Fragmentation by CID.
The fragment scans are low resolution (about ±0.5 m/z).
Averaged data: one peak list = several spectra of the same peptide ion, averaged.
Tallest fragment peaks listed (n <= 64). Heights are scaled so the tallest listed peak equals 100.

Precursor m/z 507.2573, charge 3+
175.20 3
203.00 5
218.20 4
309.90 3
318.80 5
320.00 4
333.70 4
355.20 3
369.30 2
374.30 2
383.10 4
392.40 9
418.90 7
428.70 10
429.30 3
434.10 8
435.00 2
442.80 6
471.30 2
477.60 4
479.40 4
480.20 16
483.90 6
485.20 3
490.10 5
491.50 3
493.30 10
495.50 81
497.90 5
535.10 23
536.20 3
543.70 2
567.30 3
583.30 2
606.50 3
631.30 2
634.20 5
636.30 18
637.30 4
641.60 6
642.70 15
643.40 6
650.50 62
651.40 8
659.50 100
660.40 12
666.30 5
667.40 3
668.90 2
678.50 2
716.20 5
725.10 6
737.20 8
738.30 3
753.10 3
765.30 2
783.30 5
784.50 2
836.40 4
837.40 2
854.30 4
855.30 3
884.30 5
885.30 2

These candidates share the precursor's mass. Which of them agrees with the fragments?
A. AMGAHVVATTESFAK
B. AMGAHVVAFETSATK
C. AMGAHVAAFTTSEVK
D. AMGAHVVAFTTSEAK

The peptide is AMGAHVVAFTTSEAK (D). For the b and y ions, the match counts are 16 for A, 18 for B, 11 for C and 23 for D.

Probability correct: 0.99
Annotation: b2 = 203.00; b7^2 = 333.70; y7^2 = 392.40; y4 = 434.10; y4 isotope = 435.00; b10^2 = 493.30; y5 = 535.10; y5 isotope = 536.20; b11^2 = 543.70; b6 = 567.30; y6 = 636.30; y6 isotope = 637.30; b13-18^2 = 642.70; y13-18^2 = 650.50; y13^2 = 659.50; b7 = 666.30; b7 isotope = 667.40; b8 = 737.20; b8 isotope = 738.30; y7 = 783.30; y8 = 854.30; y8 isotope = 855.30; b9 = 884.30; b9 isotope = 885.30